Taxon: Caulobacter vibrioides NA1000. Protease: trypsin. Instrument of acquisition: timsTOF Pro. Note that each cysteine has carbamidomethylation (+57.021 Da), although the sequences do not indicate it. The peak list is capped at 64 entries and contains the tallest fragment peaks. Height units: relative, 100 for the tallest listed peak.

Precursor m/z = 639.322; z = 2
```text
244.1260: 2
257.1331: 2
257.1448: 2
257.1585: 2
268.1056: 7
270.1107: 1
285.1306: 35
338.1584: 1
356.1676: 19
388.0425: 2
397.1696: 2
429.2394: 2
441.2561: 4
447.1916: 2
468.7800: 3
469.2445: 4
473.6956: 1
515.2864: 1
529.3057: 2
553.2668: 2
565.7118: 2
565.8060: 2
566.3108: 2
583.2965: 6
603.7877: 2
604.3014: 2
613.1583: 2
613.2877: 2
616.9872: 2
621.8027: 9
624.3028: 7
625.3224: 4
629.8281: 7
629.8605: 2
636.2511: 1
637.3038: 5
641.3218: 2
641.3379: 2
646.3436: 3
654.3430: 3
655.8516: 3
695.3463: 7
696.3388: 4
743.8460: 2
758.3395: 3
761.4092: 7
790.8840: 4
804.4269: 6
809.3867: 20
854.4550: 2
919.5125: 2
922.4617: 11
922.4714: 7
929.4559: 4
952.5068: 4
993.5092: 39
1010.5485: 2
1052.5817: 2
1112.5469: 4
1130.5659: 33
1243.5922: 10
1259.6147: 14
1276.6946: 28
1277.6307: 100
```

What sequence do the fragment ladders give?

Neutral precursor mass: 1276.629 Da, from m/z 639.322 at charge 2+.

y series from the C-terminal end, starting value H2O + H+ (19.018):
y ion 553.2668: +534.2490 = a gap, not read here
y ion 624.3028: +71.0360 = A
y ion 695.3463: +71.0435 = A
y ion 809.3867: +114.0404 = N
y ion 922.4714: +113.0847 = L/I
y ion 993.5092: +71.0378 = A
y ion 1130.5659: +137.0567 = H
Subtract the last y ion from the whole peptide (MH+): 147.07 = F

b series from the N-terminal end, starting value H+ (1.007):
b2 285.1306: +284.1233 = maybe F + H; order not shown
b3 356.1676: +71.0370 = A
b5 583.2965: +227.1289 = maybe A + R, or L/I + N, or Q + V; order not shown
b6 654.3430: +71.0465 = A

Result: FHALNAA<534.2490>, incomplete where a mass is shown. L stands for leucine or isoleucine, which have the same mass.

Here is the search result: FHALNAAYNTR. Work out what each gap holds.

YNTR accounts for the 534.2490 gap (calc. 534.255).
Whole peptide: calculated 1276.631 Da, measured 1276.629.

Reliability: 99%
Fragment ions: y4 at 553.2668, y5 at 624.3028, y6 at 695.3463, y7 at 809.3867, y8 at 922.4714, y9 at 993.5092, y10 at 1130.5659, b2 at 285.1306, b3 at 356.1676, b5 at 583.2965, b6 at 654.3430, y10-H2O at 1112.5469, b3-H2O at 338.1584, b6-NH3 at 637.3038, prec at 1277.6307